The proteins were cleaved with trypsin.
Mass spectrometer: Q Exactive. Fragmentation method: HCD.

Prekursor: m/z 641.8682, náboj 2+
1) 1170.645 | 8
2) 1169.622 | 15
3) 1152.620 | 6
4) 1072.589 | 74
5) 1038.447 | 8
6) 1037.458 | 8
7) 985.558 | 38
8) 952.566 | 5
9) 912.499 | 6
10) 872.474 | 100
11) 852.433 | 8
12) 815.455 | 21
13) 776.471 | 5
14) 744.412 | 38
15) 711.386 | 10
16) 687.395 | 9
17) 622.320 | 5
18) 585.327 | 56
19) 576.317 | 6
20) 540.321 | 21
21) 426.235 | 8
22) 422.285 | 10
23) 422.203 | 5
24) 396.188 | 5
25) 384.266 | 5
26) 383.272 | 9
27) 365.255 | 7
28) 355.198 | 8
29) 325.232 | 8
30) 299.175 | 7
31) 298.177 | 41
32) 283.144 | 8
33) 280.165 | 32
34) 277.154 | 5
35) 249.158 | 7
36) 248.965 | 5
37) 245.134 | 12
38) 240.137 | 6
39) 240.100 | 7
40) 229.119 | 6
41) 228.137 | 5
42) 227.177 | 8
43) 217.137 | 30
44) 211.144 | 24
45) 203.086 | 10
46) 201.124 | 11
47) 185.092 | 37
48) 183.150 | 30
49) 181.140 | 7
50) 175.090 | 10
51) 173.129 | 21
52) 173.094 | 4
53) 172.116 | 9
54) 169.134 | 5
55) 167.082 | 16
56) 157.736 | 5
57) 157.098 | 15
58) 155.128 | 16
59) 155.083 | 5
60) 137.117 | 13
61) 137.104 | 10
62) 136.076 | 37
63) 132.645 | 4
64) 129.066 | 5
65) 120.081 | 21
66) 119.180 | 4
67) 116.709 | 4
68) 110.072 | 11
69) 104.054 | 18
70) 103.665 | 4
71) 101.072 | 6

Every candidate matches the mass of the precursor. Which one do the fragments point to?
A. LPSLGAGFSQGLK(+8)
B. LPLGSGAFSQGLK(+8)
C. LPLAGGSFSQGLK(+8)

Select A (LPSLGAGFSQGLK(+8)). In terms of matched b and y ions, the counts are 13 for A, 9 for B and 8 for C.

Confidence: near certain, 99%
Peaks accounted for:
immonium Q 101.072
immonium F 120.081
internal GA 129.066
y1-H2O 137.117
y1 155.128
internal PS-CO 157.098
internal PS-H2O 167.082
internal SL-CO 173.129
a2 183.150
internal PS 185.092
internal SL 201.124
b2 211.144
b3-H2O 280.165
b3 298.177
y3 325.232
internal PSLG 355.198
internal PSLGA 426.235
y5 540.321
y12-H2O++ 576.317
y12++ 585.327
y6 687.395
y7 744.412
y8 815.455
y9 872.474
y10 985.558
y11 1072.589
y12-NH3 1152.620
y12 1169.622